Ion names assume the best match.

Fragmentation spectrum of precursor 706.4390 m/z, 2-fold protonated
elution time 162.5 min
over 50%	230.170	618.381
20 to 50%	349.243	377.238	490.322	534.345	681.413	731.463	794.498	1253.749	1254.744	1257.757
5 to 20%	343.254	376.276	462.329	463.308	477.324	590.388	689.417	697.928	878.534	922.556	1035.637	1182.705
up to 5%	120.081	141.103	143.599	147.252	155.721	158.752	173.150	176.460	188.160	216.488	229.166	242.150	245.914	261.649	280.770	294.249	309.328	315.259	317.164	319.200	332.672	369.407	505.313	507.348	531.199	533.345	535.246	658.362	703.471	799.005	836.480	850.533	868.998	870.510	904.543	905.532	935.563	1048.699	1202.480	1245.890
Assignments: 120.081 [F immonium] | 230.170 [whole tag] | 242.150 [internal-LQ] | 349.243 [a1] | 376.276 [y1] | 377.238 [b1] | 462.329 [a2] | 477.324 [y2] | 490.322 [b2] | 534.345 [y3] | 590.388 [a3] | 618.381 [b3] | 681.413 [y4] | 697.928 [prec-NH3^2] | 703.471 [a4] | 731.463 [b4] | 794.498 [y5] | 850.533 [a5] | 878.534 [b5] | 904.543 [y6-H2O] | 905.532 [y6-NH3] | 922.556 [y6] | 935.563 [b6] | 1035.637 [y7]
Hits:
1. [TMT6plex]-FLQLFGTK[TMT6plex] (confidence 0.99)
Modifications: a TMT 6/10/11-plex tag on the N-terminus and a TMT 6/10/11-plex tag on K8
Backbone bonds with an ion: 7 of 7
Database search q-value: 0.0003
Source protein: E3 ubiquitin-protein ligase TRIM47 (TRIM47, Q96LD4)
Taxon: Homo sapiens
Neutral mass: 1410.863 Da
Order not fixed by the main ion series: none

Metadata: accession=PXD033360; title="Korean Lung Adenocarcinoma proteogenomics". Taxonomy: Homo sapiens. The proteins had been digested by trypsin. Setup: Q Exactive, HCD.